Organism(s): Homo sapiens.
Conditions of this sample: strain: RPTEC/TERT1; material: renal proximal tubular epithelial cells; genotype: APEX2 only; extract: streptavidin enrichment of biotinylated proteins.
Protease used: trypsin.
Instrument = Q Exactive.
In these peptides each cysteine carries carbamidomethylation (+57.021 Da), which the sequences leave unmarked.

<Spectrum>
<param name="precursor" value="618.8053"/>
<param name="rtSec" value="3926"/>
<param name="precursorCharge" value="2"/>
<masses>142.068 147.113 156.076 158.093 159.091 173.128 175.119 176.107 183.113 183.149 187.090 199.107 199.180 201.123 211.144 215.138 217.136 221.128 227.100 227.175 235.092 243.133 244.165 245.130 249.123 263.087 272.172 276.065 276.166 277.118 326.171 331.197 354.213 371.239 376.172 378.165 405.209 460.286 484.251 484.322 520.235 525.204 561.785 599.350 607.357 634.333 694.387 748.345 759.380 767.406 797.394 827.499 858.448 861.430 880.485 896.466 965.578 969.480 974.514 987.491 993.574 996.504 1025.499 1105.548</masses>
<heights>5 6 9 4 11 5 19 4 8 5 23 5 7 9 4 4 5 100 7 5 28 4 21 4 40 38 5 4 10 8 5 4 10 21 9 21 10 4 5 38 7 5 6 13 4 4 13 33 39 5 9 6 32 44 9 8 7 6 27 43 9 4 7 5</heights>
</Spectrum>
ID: MMILEVDETR, strong
Mods: none | Monoisotopic mass: 1235.5890 Da | Matched intensity: 27% | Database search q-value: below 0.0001 | Protein's organism: Homo sapiens
Interpreted peaks: y1-NH3 = 158.093, y1 = 175.119, a2 = 235.092, b2 = 263.087, y2 = 276.166, b3 = 376.172, y3 = 405.209, y4 = 520.235, y6 = 748.345, y7 = 861.430, y8 = 974.514, y9 = 1105.548
Another precursor seems to contribute: TFEVCDLPVR/2 at m/z 618.31, with b2 = 249.123, y3 = 371.239, b3 = 378.165, y4 = 484.322, y5 = 599.350, y6 = 759.380, y7 = 858.448, y8 = 987.491